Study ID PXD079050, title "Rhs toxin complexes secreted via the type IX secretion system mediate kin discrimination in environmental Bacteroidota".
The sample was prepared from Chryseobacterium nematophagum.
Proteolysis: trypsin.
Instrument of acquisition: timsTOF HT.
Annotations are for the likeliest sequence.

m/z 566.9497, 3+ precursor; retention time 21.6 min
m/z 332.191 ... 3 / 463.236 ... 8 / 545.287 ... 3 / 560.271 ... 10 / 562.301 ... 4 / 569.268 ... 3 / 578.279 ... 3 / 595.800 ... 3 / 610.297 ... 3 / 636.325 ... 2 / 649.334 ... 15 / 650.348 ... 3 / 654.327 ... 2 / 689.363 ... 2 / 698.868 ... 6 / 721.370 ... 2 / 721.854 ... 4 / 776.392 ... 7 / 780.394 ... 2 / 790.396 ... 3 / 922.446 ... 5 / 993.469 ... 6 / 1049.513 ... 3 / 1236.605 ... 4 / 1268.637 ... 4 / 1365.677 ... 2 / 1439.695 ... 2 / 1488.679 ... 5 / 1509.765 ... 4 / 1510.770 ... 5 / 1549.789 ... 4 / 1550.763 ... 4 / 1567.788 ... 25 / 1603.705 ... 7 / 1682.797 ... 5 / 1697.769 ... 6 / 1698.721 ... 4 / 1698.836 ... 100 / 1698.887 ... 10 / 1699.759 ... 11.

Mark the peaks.
y3 +GQK (332.191) | y4 +M (463.236) | y5 +V (562.301) | y6 +S (649.334) | y9 +SEQ (993.469) | y11 +FK (1268.637) | y12(2+) +K (698.868) | y13 +N (1510.770) | y14 +G (1567.788) | b5 (578.279) | b8 +KSE (922.446) | b10(2+) +QS (569.268) | b11 +V (1236.605) | y14-18 (1549.789) | y14-17 (1550.763) | b5-18 (560.271) | b11-17(2+) (610.297) | p (1698.836)

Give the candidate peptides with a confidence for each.
MGNKFKSEQSVMGQK [very high, 99%]

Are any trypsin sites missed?
2, namely after K4 and K6.

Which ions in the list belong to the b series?
b5, b8, b10 and b11.

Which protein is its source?
DUF4292 domain-containing protein (D1631_06485, A0A3M7TG37), residues 81 to 95; number of other genes with the same peptide: 1.